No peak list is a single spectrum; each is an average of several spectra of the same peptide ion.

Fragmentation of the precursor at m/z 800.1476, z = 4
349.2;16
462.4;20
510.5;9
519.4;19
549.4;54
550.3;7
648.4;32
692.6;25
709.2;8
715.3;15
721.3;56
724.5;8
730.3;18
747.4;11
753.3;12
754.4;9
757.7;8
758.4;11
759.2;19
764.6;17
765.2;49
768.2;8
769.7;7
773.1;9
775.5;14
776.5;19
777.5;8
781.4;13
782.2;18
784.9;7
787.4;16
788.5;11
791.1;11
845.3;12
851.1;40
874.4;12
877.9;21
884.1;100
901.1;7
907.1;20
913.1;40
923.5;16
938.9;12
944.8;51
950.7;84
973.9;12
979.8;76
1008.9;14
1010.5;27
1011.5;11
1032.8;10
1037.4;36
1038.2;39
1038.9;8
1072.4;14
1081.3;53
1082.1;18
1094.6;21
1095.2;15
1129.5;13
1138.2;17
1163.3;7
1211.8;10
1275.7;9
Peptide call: VQHM(ox)SFQYPGTSKPQLNDISFQVSLSSR 99%
Chemical formula: C140H217N39O45S | Matched intensity: 64% | Cleavages seen: 12 of 27 | Protein: Elongation factor 3 (tef3, O94489) | Location: 675-702 | Order taken from the database: V1-Q7, G10-D18, S27-R28
Explained peaks: 884.1 b(23) 3+; 950.7 b(25) 3+; 979.8 b(26) 3+; 721.3 y(20) 3+; 549.4 y(5); 1081.3 y(20) 2+; 851.1 b(22) 3+; 913.1 b(24) 3+; 1038.2 b(18) 2+; 1037.4 b(8); 648.4 y(6); 1010.5 y(9); 692.6 b(18) 3+; 1094.6 b(19) 2+; 462.4 y(4); 776.5 y(7); 519.4 b(8) 2+; 730.3 b(19) 3+; 1138.2 b(20) 2+; 923.5 y(8) or b(16) 2+; 349.2 y(3); 874.4 b(7); 758.4 y(7)-H2O; 1011.5 y(9) isotope; 1211.8 b(21) 2+; 1032.8 y(19) 2+; 1275.7 b(22) 2+ or b(11)-NH3; 777.5 y(7) isotope; 901.1 y(16)-H2O 2+; 550.3 y(5) isotope

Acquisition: The sample material stems from Schizosaccharomyces pombe. Fragmentation was done with CID. Fragment m/z values are accurate only to about 0.5.